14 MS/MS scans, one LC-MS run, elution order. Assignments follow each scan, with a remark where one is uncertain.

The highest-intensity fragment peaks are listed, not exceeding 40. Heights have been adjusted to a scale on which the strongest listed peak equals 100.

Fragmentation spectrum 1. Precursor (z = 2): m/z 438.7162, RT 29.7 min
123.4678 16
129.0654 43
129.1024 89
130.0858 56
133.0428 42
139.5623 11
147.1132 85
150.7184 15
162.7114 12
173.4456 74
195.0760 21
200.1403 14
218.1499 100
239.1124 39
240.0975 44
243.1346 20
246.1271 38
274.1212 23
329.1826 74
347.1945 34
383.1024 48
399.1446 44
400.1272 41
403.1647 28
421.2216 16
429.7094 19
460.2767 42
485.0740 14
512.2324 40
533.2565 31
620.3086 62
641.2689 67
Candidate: QQC[+57.0215]LEAK
Conf.: very high, 99%
Other contenders: -
PTMs: carbamidomethylation on C3
Intensity explained: 77%
From protein: HAUS augmin-like complex subunit 4 (Haus4, Q8BFT2)
Peak annotations:
147.1132 y1
218.1499 y2
347.1945 y3
460.2767 y4
620.3086 y5
129.1024 y1-H2O
130.0858 y1-NH3
200.1403 y2-H2O
329.1826 y3-H2O
239.1124 b2-H2O
240.0975 b2-NH3
399.1446 b3-H2O
400.1272 b3-NH3
512.2324 b4-H2O
641.2689 b5-H2O
429.7094 precursor-H2O++
243.1346 internal LE
246.1271 internal C[+57.0215]L-CO
274.1212 internal C[+57.0215]L
403.1647 internal C[+57.0215]LE
133.0428 C(cam) immonium

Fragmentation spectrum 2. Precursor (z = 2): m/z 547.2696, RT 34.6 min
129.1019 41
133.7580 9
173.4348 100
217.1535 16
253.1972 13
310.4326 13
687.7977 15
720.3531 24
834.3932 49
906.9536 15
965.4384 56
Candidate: KMNLESSER
Conf.: high, 90%
Other contenders: -
PTMs: none
Intensity explained: 37%
From protein: Coiled-coil domain-containing protein 158 (Ccdc158, Q8CDI6)
Peak annotations:
720.3531 y6
834.3932 y7
965.4384 y8

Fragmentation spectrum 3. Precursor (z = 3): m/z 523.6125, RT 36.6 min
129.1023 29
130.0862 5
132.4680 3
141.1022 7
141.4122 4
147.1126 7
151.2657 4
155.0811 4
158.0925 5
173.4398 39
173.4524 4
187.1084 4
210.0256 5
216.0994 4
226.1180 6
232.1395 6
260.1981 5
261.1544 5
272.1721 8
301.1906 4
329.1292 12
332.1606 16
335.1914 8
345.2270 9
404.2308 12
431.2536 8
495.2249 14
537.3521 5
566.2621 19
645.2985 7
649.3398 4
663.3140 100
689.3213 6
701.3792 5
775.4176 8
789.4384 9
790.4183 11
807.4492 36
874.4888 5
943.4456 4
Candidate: KLHSVANGVPAC[+57.0215]TSK
Conf.: high, 90%
Other contenders: -
PTMs: carbamidomethylation on C12
Intensity explained: 63%
From protein: Afadin- and alpha-actinin-binding protein (Ssx2ip, Q8VC66)
Peak annotations:
147.1126 y1
335.1914 y3
495.2249 y4
566.2621 y5
663.3140 y6
332.1606 y6++
807.4492 b8
404.2308 b8++
129.1023 y1-H2O
130.0862 y1-NH3
645.2985 y6-H2O
789.4384 b8-H2O
790.4183 b8-NH3
187.1084 internal SV
329.1292 internal PAC[+57.0215]

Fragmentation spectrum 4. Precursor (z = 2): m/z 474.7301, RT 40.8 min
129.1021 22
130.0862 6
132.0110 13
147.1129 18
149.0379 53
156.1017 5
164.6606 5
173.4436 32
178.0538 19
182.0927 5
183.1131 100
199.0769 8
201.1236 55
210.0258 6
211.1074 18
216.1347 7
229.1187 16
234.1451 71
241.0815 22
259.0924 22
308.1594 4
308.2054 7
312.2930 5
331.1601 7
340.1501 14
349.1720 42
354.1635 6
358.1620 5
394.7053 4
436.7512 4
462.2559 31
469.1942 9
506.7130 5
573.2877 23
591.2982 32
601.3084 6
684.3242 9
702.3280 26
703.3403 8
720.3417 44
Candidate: EVEELDSK
Conf.: very high, 99%
Other contenders: -
PTMs: none
Intensity explained: 62%
From protein: CDK5 regulatory subunit-associated protein 2 (Cdk5rap2, Q8K389)
Peak annotations:
147.1129 y1
234.1451 y2
349.1720 y3
462.2559 y4
591.2982 y5
720.3417 y6
229.1187 b2
358.1620 b3
129.1021 y1-H2O
130.0862 y1-NH3
216.1347 y2-H2O
331.1601 y3-H2O
573.2877 y5-H2O
702.3280 y6-H2O
211.1074 b2-H2O
340.1501 b3-H2O
469.1942 b4-H2O
201.1236 a2
241.0815 internal EE-H2O
259.0924 internal EE

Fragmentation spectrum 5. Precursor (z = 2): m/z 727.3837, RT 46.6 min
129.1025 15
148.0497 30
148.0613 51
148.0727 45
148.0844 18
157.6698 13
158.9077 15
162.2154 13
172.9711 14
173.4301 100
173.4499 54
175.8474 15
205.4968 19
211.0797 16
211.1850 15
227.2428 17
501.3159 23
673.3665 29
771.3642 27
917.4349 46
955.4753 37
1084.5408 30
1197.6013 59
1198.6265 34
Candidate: KQLEALMAEHQR
Conf.: high, 90%
Other contenders: -
PTMs: none
Intensity explained: 21%
From protein: Pericentriolar material 1 protein (Pcm1, Q9R0L6)
Peak annotations:
771.3642 y6
955.4753 y8
1084.5408 y9
1197.6013 y10

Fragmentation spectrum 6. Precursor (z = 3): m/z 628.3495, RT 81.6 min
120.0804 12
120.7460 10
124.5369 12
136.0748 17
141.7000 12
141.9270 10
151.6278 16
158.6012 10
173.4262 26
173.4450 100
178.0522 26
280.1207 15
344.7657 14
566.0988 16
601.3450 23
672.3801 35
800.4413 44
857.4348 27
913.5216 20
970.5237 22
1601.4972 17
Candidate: KALAEQSEIIQAQLANR
Conf.: high, 90%
Other contenders: -
PTMs: none
Intensity explained: 36%
From protein: Centrosomal protein of 63 kDa (Cep63, Q3UPP8)
Peak annotations:
601.3450 y5
672.3801 y6
800.4413 y7
913.5216 y8
857.4348 b8
970.5237 b9

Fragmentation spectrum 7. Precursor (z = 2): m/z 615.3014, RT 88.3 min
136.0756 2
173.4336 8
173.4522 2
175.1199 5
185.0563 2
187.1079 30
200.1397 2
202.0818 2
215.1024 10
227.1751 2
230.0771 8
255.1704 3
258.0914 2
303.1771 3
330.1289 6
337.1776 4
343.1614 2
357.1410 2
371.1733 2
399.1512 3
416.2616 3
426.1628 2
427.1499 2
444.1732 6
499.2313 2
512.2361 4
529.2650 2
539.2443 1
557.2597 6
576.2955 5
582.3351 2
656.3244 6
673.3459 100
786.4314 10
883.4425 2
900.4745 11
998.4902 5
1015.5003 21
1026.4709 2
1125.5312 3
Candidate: DVDNLPC[+57.0215]LQR
Conf.: very high, 99%
Other contenders: -
PTMs: carbamidomethylation on C7
Intensity explained: 86%
From protein: Leucine-rich repeat-containing protein 49 (Lrrc49, Q91YK0)
Peak annotations:
175.1199 y1
303.1771 y2
416.2616 y3
576.2955 y4
673.3459 y5
337.1776 y5++
786.4314 y6
900.4745 y7
1015.5003 y8
215.1024 b2
330.1289 b3
444.1732 b4
557.2597 b5
656.3244 y5-NH3
883.4425 y7-NH3
426.1628 b4-H2O
427.1499 b4-NH3
539.2443 b5-H2O
187.1079 a2
529.2650 a5
202.0818 internal DN-CO
230.0771 internal DN
258.0914 internal PC[+57.0215]
343.1614 internal DNL
371.1733 internal LPC[+57.0215]
499.2313 internal PC[+57.0215]LQ

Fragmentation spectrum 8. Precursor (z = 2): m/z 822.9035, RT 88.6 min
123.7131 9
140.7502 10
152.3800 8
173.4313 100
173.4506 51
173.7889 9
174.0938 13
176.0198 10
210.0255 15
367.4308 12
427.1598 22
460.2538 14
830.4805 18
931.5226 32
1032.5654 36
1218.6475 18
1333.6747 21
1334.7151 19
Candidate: SSHDWTTGLLSPSTR
Conf.: high, 90%
Other contenders: -
PTMs: none
Intensity explained: 39%
From protein: A-kinase anchor protein SPHKAP (Sphkap, Q6NSW3)
Peak annotations:
460.2538 y4
830.4805 y8
931.5226 y9
1032.5654 y10
1218.6475 y11
1333.6747 y12
427.1598 b4

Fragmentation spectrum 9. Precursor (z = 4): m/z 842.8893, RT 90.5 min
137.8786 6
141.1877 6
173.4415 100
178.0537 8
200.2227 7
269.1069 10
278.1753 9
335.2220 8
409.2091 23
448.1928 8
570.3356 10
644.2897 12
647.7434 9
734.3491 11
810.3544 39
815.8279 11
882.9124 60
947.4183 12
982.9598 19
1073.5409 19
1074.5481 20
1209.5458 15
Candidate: MHPEVSEPPVDSVAEPSLEESAGDHGDAGPGIR
Conf.: low, 60%
Other contenders: -
Peak annotations:
570.3356 y6
1209.5458 y13
882.9124 y18++
947.4183 y19++
982.9598 y20++
269.1069 b2
810.3544 b7
644.2897 b12-H2O++
409.2091 internal PPVD

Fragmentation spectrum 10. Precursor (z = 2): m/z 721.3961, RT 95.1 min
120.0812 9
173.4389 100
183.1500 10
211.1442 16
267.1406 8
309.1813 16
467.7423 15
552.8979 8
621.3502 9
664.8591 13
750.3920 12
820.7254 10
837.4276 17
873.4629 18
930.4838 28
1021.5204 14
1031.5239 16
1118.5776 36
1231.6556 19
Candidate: LPLSTGPVGC[+57.0215]VVSR
Conf.: high, 90%
Other contenders: -
PTMs: carbamidomethylation on C10
Intensity explained: 42%
From protein: Centrosomal P4.1-associated protein (Cpap, Q569L8)
Peak annotations:
873.4629 y8
930.4838 y9
1031.5239 y10
1118.5776 y11
1231.6556 y12
664.8591 y13++
211.1442 b2
183.1500 a2

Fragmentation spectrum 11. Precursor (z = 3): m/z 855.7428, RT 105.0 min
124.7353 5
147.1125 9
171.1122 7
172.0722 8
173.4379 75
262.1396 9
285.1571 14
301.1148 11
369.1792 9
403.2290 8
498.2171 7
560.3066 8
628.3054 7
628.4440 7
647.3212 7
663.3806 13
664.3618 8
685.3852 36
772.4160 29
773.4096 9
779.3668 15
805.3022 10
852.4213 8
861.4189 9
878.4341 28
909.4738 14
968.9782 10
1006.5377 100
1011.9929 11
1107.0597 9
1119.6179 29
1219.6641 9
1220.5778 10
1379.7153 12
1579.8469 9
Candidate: IGNEESDLEEAC[+57.0215]VLPHSPINVDK
Conf.: high, 90%
Other contenders: -
PTMs: carbamidomethylation on C12
Intensity explained: 50%
Peak annotations:
147.1125 y1
262.1396 y2
685.3852 y6
772.4160 y7
909.4738 y8
1006.5377 y9
1119.6179 y10
560.3066 y10++
1011.9929 y18++
171.1122 b2
285.1571 b3
172.0722 internal GN
301.1148 internal GNE

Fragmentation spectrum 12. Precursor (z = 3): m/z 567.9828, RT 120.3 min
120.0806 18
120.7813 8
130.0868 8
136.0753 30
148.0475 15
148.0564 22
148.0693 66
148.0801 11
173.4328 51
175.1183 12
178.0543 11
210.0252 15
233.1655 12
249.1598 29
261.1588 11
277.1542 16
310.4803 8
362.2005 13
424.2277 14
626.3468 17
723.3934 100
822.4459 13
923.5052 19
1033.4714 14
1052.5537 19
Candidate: LYFLLETVPNSIHR
Conf.: very high, 99%
Other contenders: -
PTMs: none
Intensity explained: 61%
From protein: Coiled-coil domain-containing protein 175 (Ccdc175, E9PVB3)
Peak annotations:
175.1183 y1
626.3468 y5
723.3934 y6
362.2005 y6++
822.4459 y7
923.5052 y8
1052.5537 y9
277.1542 b2
424.2277 b3
148.0801 y2-NH3++
249.1598 a2
233.1655 internal FL-CO
261.1588 internal FL
120.0806 F immonium
136.0753 Y immonium

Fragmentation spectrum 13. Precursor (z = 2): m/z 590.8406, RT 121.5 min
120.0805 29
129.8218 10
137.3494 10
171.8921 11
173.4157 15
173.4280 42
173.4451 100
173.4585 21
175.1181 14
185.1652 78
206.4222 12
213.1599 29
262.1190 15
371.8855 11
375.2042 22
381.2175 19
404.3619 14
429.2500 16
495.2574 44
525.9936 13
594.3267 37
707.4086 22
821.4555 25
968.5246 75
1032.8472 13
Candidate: VIFNIVNFSK
Conf.: very high, 99%
Other contenders: -
PTMs: none
Intensity explained: 57%
From protein: Cytosolic carboxypeptidase 6 (Agbl4, Q09LZ8)
Peak annotations:
381.2175 y3
495.2574 y4
594.3267 y5
707.4086 y6
821.4555 y7
968.5246 y8
213.1599 b2
185.1652 a2
262.1190 internal FN
375.2042 internal IFN
120.0805 F immonium

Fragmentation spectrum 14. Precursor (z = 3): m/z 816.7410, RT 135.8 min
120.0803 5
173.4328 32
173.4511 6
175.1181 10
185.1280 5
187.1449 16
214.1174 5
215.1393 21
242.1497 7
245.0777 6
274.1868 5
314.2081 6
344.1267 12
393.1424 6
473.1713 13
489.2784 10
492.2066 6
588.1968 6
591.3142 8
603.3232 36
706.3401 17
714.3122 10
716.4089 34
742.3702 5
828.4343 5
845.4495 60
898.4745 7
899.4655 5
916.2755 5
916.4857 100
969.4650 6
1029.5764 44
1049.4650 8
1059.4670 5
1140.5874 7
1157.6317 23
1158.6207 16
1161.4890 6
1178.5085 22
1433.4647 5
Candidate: TLVNYDPMDEIQIAEINSQVR
Conf.: very high, 99%
Other contenders: -
PTMs: none
Intensity explained: 84%
From protein: Kinesin-like protein KIF9 (Kif9, Q9WV04)
Peak annotations:
175.1181 y1
274.1868 y2
489.2784 y4
603.3232 y5
716.4089 y6
845.4495 y7
916.4857 y8
1029.5764 y9
1157.6317 y10
215.1393 b2
314.2081 b3
591.3142 b5
706.3401 b6
1049.4650 b9
1178.5085 b10
898.4745 y8-H2O
899.4655 y8-NH3
1161.4890 b10-NH3
187.1449 a2
185.1280 internal IA
214.1174 internal VN
242.1497 internal IQ
245.0777 internal DE
344.1267 internal DPM
393.1424 internal NYD
473.1713 internal PMDE
492.2066 internal VNYD
714.3122 internal PMDEIQ

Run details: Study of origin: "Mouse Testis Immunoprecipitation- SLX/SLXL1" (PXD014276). Sample: Mus musculus. Conditions of this sample: material: testis lysate; treatment: SLX/SLXL1 antibody immunoprecipitation. The peptides come from proteins digested with trypsin. Fragmentation technique: HCD.